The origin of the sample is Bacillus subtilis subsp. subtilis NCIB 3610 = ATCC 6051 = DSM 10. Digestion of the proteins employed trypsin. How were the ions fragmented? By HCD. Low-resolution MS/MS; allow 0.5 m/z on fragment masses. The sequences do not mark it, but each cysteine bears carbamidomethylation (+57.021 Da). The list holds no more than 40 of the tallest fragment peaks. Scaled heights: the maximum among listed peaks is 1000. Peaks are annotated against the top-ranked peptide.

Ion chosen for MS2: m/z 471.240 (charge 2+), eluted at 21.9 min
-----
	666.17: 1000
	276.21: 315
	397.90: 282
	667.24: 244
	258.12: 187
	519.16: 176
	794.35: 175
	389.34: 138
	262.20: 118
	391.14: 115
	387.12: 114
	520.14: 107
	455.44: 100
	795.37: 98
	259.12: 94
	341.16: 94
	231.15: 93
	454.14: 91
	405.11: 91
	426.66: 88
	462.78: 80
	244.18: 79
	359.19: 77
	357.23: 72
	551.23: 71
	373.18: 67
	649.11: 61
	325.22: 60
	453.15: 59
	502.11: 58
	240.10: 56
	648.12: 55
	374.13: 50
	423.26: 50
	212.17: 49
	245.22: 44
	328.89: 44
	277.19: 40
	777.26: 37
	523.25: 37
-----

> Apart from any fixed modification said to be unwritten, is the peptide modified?
No, nothing to report.

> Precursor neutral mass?
Multiplying (m/z − 1.00728) by 2 gives a neutral mass of 940.465 Da.

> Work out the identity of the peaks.
519.16 → y(4)
666.17 → y(5) +F
794.35 → y(6) +K
397.90 → y(6)++
423.26 → b(3) +FKF
387.12 → y(3)-H2O
502.11 → y(4)-NH3
258.12 → b(2)-H2O or y(2)-H2O
276.21 → b(2) or y(2)
405.11 → y(3) or b(3)-H2O
667.24 → y(5) iso1

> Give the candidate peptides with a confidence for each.
FKFNEEK
Confidence: firm

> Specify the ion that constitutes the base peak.
Ion: y(5). m/z: 666.17. Corresponds to the last 5 residues (FNEEK), charge 1+.